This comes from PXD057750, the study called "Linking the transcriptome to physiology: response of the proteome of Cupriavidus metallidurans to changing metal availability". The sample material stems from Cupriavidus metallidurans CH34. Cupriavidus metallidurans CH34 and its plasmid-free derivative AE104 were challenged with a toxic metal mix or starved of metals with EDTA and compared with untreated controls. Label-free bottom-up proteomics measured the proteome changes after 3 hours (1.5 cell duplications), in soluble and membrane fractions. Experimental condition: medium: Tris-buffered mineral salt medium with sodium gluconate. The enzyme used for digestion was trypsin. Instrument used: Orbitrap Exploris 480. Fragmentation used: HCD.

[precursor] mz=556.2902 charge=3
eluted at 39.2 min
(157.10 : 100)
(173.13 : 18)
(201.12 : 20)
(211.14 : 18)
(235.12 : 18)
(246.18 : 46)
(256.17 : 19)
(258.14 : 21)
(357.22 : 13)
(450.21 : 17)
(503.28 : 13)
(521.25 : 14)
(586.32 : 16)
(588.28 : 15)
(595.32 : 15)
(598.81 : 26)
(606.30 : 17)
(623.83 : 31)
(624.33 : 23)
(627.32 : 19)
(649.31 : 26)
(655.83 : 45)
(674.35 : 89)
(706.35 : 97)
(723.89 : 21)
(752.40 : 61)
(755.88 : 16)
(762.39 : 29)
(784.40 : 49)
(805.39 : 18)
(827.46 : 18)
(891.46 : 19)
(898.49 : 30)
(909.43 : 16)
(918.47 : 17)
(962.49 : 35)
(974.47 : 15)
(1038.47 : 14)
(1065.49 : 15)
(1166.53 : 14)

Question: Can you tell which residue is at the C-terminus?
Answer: Lysine, i.e. K.

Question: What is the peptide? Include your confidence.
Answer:
#1 VGVTGGPHAQIM(+15.99)EQVK (99%)

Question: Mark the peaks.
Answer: 157.10 is b_2 | 173.13 is internal VT-CO | 201.12 is internal VT | 235.12 is internal PH | 246.18 is y_2 | 256.17 is b_3 | 258.14 is internal GVT | 357.22 is b_4 | 503.28 is y_4 | 586.32 is y_5-CH4SO | 595.32 is y_11-CH4SO(2+) | 598.81 is y_10(2+) | 623.83 is y_12-CH4SO(2+) | 627.32 is y_11(2+) | 655.83 is y_12(2+) | 674.35 is y_13-CH4SO(2+) | 706.35 is y_13(2+) | 723.89 is y_14-CH4SO(2+) | 752.40 is y_15-CH4SO(2+) | 755.88 is y_14(2+) | 784.40 is y_15(2+) | 827.46 is y_7-CH4SO | 891.46 is y_7 | 898.49 is y_8-CH4SO | 962.49 is y_8

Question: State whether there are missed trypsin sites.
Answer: None present.

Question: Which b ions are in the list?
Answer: b2, b3 and b4.